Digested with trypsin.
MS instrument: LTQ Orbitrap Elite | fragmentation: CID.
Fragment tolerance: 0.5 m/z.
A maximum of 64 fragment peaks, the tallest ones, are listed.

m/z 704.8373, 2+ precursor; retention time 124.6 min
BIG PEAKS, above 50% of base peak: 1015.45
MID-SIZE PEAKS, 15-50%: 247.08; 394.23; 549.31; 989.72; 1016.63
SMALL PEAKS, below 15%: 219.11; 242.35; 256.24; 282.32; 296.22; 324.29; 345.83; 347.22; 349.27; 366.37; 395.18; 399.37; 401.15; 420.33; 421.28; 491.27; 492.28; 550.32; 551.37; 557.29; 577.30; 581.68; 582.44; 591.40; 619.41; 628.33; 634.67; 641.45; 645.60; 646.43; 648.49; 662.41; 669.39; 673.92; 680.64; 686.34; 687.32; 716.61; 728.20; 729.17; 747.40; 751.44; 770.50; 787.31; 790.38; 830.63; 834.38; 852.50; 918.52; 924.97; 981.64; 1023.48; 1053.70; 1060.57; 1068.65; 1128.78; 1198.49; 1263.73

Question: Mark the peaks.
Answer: a2 219.11, b2 247.08, y3 349.27, b3 394.23, b3 13C 395.18, y4 420.33, b4 491.27, y5 549.31, y5 13C 550.32, a5 591.40, b5 619.41, y6 662.41, b6 747.40, y7 790.38, y8 918.52, y9 1015.45, y9 13C 1016.63, b9 1060.57

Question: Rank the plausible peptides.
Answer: MDFPQQLEACVK [almost certain, 99%]